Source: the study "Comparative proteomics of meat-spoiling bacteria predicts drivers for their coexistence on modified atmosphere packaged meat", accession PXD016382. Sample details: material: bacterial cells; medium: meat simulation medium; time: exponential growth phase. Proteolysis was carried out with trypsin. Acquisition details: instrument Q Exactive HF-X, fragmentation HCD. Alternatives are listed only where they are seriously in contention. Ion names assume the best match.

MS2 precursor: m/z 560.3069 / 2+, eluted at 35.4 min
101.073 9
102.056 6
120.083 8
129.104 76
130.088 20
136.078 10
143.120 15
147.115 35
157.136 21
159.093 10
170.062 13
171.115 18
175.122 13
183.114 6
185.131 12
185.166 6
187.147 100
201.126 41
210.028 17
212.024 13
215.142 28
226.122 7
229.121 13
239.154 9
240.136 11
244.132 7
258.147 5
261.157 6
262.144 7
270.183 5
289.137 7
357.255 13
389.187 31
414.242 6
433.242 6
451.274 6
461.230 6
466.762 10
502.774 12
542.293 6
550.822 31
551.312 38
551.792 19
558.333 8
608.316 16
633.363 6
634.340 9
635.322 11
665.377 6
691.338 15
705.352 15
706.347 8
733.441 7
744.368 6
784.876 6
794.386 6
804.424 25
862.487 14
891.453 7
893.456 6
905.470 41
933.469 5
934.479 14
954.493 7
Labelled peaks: 102.056 = imm(E) | 129.104 = y1-H2O | 130.088 = y1-NH3 | 147.115 = y1 | 187.147 = a2 | 215.142 = b2 | 244.132 = y2-NH3 | 261.157 = y2 | 433.242 = y4 | 551.792 = precursor-NH3^2 | 691.338 = y6 | 804.424 = y7 | 905.470 = y8
Ranking:
#1 TITLEETANK, 0.99
Molecular formula: C47H82N12O19 | Calculated monoisotopic mass: 1118.5819 Da | Matched intensity: 39% | Cleavages seen: 6 of 9 | Measured neutral mass: 1118.599 Da | Order taken from the database: T1-I2, T7-A8